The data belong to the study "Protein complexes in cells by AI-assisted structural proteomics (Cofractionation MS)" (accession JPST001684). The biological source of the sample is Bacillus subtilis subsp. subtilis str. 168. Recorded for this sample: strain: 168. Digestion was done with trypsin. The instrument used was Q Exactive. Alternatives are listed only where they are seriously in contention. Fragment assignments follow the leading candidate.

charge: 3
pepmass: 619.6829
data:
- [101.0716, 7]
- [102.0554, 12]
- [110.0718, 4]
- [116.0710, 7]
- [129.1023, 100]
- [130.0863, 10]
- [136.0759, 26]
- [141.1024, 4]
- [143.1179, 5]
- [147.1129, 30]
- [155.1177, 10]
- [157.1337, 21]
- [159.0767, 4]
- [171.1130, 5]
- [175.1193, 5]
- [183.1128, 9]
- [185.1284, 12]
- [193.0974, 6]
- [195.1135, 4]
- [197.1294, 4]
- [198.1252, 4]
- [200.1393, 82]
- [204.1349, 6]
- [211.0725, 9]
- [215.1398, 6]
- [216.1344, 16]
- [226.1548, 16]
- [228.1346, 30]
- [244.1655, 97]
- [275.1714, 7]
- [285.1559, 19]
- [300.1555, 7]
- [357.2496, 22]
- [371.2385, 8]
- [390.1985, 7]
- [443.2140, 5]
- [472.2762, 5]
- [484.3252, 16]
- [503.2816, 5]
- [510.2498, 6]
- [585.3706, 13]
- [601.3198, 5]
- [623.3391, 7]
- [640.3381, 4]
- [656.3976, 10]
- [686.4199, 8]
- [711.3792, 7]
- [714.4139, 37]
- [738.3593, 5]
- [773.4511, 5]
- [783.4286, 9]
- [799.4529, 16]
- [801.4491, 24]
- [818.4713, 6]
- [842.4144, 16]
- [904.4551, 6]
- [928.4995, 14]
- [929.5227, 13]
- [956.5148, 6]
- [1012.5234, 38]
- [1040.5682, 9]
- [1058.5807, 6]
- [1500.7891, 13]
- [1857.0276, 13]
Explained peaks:
mz,ion
147.1129,y1
244.1655,y2
357.2496,y3
472.2762,y4
656.3976,y6
799.4529,y7
928.4995,y8
371.2385,b3
484.3252,b4
585.3706,b5
714.4139,b6
801.4491,b7
1058.5807,b9
601.3198,b10²⁺
1500.7891,b13
129.1023,y1-H2O
130.0863,y1-NH3
226.1548,y2-H2O
783.4286,b7-H2O
1040.5682,b9-H2O
686.4199,a6
773.4511,a7
1857.0276,precursor
300.1555,internal AID
443.2140,internal E[Methyl]AID
102.0554,immonium E
Peptide: RTLLTESKEE[Methyl]AIDLPK
How sure: 0.90
Other possibilities: none found
Molecular formula: C81H141N21O28
Calculated monoisotopic mass: 1856.0255 Da
Intensity explained: 54%
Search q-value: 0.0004
From protein: Phosphoglucomutase (pgcA, P18159)
Residues the ladder does not order: R1-L3, A11-I12